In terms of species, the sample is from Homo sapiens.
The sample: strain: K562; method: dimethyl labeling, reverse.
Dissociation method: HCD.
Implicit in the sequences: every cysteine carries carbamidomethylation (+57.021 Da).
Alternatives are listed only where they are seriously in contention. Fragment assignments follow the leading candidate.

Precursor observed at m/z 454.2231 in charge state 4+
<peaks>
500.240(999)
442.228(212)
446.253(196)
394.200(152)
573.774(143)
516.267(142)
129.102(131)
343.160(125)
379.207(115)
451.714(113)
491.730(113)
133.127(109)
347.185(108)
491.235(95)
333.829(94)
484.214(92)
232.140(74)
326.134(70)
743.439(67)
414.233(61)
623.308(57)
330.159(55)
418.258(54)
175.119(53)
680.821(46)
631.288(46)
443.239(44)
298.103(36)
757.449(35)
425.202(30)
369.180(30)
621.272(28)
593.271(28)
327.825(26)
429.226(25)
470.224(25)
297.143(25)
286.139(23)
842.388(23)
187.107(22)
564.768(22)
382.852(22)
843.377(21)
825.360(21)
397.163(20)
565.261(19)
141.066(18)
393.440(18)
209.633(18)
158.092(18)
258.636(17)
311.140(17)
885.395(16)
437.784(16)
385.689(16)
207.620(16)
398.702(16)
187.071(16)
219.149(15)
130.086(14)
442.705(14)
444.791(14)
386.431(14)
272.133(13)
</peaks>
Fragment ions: y1-NH3+ = 158.09; y1+ = 175.12; internal AD = 187.07; y2+ = 232.14; y4++ = 258.64; internal DR = 272.13; internal ADV = 286.14; y8+++ = 333.83; y3+ = 379.21; y9+++ = 382.85; y6-NH3++ = 385.69; y6++ = 394.20; y7-H2O++ = 442.71; y7++ = 451.71; internal PDRD = 484.21; y8-H2O++ = 491.24; y8-NH3++ = 491.73; y8++ = 500.24; y4+ = 516.27; y9-H2O++ = 564.77; y9-NH3++ = 565.26; y9++ = 573.77; internal PDRDH = 621.27; y10++ = 623.31; y5+ = 631.29; y11++ = 680.82; y7-NH3+ = 885.40
Candidate peptides:
- PRQ[Deamidated]ADVFPDRDHFGR | 95%
Elemental formula: C79H116N26O24
Precursor error: -1.3 ppm
Taxon: Homo sapiens
Precursor neutral mass: 1812.863 Da